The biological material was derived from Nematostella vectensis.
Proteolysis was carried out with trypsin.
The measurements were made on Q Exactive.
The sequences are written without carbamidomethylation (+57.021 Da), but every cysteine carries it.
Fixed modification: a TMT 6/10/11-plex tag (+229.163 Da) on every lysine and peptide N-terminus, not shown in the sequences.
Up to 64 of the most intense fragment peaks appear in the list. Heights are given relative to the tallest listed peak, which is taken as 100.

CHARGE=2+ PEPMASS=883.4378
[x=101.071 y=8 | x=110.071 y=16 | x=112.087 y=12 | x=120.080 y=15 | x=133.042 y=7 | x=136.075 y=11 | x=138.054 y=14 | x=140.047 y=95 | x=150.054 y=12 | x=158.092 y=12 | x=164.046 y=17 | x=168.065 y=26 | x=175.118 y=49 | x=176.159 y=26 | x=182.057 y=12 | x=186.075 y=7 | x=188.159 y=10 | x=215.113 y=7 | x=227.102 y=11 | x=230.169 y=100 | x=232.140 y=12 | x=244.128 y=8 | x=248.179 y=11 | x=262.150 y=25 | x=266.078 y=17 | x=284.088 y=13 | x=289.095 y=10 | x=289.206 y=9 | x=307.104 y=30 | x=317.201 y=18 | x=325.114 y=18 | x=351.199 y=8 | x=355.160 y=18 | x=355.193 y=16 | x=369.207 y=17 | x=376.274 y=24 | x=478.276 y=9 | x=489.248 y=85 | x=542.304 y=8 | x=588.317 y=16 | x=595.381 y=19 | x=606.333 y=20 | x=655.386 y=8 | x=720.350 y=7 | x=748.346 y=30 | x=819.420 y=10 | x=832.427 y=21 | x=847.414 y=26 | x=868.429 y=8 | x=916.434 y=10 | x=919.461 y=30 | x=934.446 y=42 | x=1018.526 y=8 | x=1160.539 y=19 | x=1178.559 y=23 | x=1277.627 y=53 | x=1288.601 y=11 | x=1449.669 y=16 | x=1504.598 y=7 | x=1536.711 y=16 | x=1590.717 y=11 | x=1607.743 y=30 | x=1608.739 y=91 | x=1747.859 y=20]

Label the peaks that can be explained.
y1 175.118
y2 232.140
y4 478.276
y5 606.333
y7 832.427
y8 919.461
y9 1018.526
y10 1178.559
y11 1277.627
y13 1449.669
b1 317.201
b3 489.248
b4 588.317
b5 748.346
b6 847.414
b7 934.446
b9 1160.539
b10 1288.601
y1-NH3 158.092
y2-NH3 215.113
b7-H2O 916.434
a1 289.206
a5 720.350
a6 819.420
PEQ internal 355.160
imm Q 101.071
imm R-NH3 112.087
imm F 120.080
imm C(cam) 133.042
whole tag 230.169

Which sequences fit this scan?
SGDVCVSPEQFVGR
Chance of being right: 0.99

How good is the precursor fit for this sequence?
The calculated value is m/z 883.4407, and the resulting error is -3.2 ppm.